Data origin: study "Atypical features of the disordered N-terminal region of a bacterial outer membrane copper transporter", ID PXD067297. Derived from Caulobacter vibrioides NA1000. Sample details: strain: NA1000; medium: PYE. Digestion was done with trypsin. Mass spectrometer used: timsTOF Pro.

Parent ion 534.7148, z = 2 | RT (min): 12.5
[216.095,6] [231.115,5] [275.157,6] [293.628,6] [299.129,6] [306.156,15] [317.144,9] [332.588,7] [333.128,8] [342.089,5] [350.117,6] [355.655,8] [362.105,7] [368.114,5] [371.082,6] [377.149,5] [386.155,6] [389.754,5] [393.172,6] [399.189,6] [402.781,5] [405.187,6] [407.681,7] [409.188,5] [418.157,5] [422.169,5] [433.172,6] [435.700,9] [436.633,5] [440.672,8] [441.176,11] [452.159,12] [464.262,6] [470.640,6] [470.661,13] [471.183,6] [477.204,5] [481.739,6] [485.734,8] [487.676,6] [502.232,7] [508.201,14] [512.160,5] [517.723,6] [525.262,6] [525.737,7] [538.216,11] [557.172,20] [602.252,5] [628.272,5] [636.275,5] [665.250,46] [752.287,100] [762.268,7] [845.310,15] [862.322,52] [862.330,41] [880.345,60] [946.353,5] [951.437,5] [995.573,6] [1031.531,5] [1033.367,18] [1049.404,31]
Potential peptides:
1) STQSEDDMR | 0.95
Molecular formula: C39H65N13O20S | Monoisotopic mass: 1067.4190 Da | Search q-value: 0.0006 | Protein match: Phosphomannomutase/phosphoglucomutase (CCNA_02347, A0A0H3CAF5) | Observed mass: 1067.415 Da | Termini: one end was not made by the enzyme
Identified fragments: y(6)+ at 752.287, y(7)+ at 880.345, y(5)+ at 665.250, y(7)-H2O+ at 862.330, y(2)+ at 306.156, b(3)+ at 317.144, y(5)++ at 333.128, y(7)++ at 440.672, b(3)-H2O+ at 299.129